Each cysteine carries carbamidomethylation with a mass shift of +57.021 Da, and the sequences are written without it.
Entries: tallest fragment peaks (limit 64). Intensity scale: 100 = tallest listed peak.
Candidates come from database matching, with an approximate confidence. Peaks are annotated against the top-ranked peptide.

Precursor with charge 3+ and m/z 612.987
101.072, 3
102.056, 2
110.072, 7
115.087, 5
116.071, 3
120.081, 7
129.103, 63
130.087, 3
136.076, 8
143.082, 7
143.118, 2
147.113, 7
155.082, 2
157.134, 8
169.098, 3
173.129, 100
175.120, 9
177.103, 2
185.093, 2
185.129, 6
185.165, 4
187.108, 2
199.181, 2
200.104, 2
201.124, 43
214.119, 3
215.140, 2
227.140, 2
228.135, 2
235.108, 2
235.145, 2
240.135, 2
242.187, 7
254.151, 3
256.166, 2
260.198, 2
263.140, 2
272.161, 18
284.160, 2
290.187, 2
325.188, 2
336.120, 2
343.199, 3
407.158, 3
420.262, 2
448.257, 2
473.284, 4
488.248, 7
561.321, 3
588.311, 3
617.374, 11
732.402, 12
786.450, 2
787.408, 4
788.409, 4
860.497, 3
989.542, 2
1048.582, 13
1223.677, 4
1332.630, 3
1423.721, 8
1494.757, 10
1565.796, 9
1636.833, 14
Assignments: [(147.113, "y_1 +K"), (260.198, "y_2 +I"), (617.374, "y_5 +NSR"), (732.402, "y_6 +N(deam)"), (860.497, "y_7 +K"), (989.542, "y_8 +E"), (1423.721, "y_12"), (1494.757, "y_13 +A"), (1565.796, "y_14 +A"), (1636.833, "y_15 +A"), (201.124, "b_2 +SL"), (272.161, "b_3 +A"), (343.199, "b_4 +A"), (129.103, "y_1-H2O"), (130.087, "y_1-NH3"), (242.187, "y_2-H2O"), (254.151, "b_3-H2O"), (325.188, "b_4-H2O"), (173.129, "a_2"), (115.087, "internal AA-CO"), (143.082, "internal AA"), (157.134, "internal LA-CO"), (185.129, "internal LA"), (200.104, "internal AAG"), (214.119, "internal AAA"), (256.166, "internal LAA"), (336.120, "internal GYD"), (407.158, "internal AGYD"), (102.056, "imm E"), (136.076, "imm Y")]
Plausible peptides:
* SLAAAGYDVEKN(deam)NSRIK	highly likely
Chemical formula: C78H129N23O28
Monoisotopic mass: 1835.9377 Da
Explained intensity: 76%
Bond coverage: 10 of 16
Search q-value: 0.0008
Source protein: Histone H1.1 (H1-1, P43275)
Residues: 67-83
Neutral mass: 1835.939 Da
Residues whose order the peaks leave open: S1-L2, G6-V9, N13-R15

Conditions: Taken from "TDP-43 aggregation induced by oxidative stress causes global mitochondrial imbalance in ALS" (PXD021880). Derived from Mus musculus. Proteolysis was carried out with trypsin. The mass spectrometer was Q Exactive HF. Processing: isotope clusters collapsed and converted to charge 1; other peaks left as measured.